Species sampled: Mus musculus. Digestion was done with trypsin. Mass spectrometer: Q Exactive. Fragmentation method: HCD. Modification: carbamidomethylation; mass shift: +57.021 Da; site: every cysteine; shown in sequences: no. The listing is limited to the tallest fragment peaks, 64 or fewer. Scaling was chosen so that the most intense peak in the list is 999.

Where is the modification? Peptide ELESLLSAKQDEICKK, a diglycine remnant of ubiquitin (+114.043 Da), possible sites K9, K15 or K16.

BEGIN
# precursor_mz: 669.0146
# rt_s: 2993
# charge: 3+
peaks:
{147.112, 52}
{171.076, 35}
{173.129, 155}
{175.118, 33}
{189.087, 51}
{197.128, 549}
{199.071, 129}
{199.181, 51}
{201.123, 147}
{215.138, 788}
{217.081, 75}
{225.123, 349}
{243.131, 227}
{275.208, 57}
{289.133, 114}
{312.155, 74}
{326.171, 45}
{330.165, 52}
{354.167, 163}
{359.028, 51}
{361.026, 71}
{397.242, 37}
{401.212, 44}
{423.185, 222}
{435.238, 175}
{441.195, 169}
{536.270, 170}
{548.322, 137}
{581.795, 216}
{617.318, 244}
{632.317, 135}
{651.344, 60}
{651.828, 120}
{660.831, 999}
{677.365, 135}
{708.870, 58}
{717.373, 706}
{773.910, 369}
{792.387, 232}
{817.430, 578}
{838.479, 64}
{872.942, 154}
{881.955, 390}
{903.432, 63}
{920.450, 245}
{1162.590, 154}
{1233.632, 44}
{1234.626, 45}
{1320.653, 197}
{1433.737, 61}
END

On the basis of y3 at 435.238, y6 at 792.387 and y7 at 920.450, the site that fits is K9, not K15. K9, not K16, is consistent with y3 at 435.238, y6 at 792.387 and y7 at 920.450. K9 is the modified position, so the peptide reads ELESLLSAK[+114.0429]QDEICKK.

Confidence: 99%
What each peak is: y1 147.112, internal SL-CO 173.129, internal ES-CO 189.087, internal ES-H2O 199.071, internal SL 201.123, a2 215.138, internal ES 217.081, b2-H2O 225.123, b2 243.131, y2 275.208, internal CK 289.133, internal LES-H2O 312.155, internal LES 330.165, b3-H2O 354.167, internal SAK[+114.0429] 401.212, y3 435.238, b4-H2O 441.195, y4 548.322, y8++ 581.795, y9++ 617.318, y10-H2O++ 651.828, y10++ 660.831, y5 677.365, y11++ 717.373, y12++ 773.910, y6 792.387, y13++ 817.430, y14-H2O++ 872.942, y14++ 881.955, y7-NH3 903.432, y7 920.450, y8 1162.590, y9 1233.632, y9 isotope 1234.626, y10 1320.653, y11 1433.737